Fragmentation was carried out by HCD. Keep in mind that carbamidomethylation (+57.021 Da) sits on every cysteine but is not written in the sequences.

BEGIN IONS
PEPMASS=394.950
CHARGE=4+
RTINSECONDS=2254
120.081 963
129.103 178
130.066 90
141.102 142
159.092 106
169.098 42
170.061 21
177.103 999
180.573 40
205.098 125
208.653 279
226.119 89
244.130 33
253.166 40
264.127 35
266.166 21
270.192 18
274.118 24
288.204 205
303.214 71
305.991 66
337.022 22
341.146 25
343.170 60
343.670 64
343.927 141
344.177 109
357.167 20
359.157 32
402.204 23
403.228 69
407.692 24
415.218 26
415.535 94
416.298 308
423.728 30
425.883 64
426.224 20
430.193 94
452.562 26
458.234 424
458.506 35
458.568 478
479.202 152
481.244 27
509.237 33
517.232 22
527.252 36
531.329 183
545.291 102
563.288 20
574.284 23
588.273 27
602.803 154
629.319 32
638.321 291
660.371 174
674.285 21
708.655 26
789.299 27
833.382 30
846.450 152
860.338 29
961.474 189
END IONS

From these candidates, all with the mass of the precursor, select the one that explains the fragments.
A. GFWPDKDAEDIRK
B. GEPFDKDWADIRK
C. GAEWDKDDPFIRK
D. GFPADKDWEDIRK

Candidate D.

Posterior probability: 99%
Marked peaks: 303.214 is y2 | 416.298 is y3 | 208.653 is y3^2 | 531.329 is y4 | 266.166 is y4^2 | 660.371 is y5 | 846.450 is y6 | 423.728 is y6^2 | 961.474 is y7 | 481.244 is y7^2 | 545.291 is y8^2 | 602.803 is y9^2 | 402.204 is y9^3 | 638.321 is y10^2 | 425.883 is y10^3 | 458.234 is y11^3 | 343.927 is y11^4 | 205.098 is b2 | 129.103 is y1-18 | 415.218 is y6-17^2 | 629.319 is y10-18^2 | 357.167 is b7-18^2 | 177.103 is a2 | 141.102 is PA-28 internal | 169.098 is PA internal | 244.130 is DK internal | 270.192 is IR internal | 359.157 is DKD internal | 430.193 is ADKD internal | 120.081 is F immonium | 159.092 is W immonium | 344.177 is y11^4 M+1 | 458.568 is y11^3 M+1